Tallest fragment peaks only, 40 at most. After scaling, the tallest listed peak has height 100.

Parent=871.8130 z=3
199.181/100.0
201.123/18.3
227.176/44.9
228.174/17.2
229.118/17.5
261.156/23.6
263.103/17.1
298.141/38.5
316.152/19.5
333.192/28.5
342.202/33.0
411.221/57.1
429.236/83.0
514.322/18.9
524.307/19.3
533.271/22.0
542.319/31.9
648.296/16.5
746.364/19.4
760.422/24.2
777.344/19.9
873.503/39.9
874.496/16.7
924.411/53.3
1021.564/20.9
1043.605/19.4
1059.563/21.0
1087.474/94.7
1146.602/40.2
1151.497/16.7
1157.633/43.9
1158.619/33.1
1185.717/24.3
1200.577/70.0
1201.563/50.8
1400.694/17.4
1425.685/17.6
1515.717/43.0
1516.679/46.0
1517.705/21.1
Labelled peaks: 760.42 -> y7, 873.50 -> y8, 1043.61 -> y10, 228.17 -> b2, 1157.63 -> b10, 429.24 -> y4-NH3
First choice: KVPQIEVTFDIDANGILNVTAVEK [0.60]
Measured neutral mass: 2612.417 Da
Probably mixed in: LIDSLIYFEDAEWK [z=2] - 227.18 -> b2, 333.19 -> y2, 342.20 -> b3, 533.27 -> y4, 542.32 -> b5, 648.30 -> y5, 777.34 -> y6, 924.41 -> y7, 1087.47 -> y8

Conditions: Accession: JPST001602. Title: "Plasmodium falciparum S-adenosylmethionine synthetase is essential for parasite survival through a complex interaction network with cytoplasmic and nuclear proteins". Sample conditions: organism: Plasmodium falciparum; strain: NF54; extract: streptavidin pull-down of biotinylated proteins; method: nanoLC-MS/MS Orbitrap Exploris 480 DDA positive mode. The peptides come from proteins digested with trypsin. Which fragmentation method? HCD.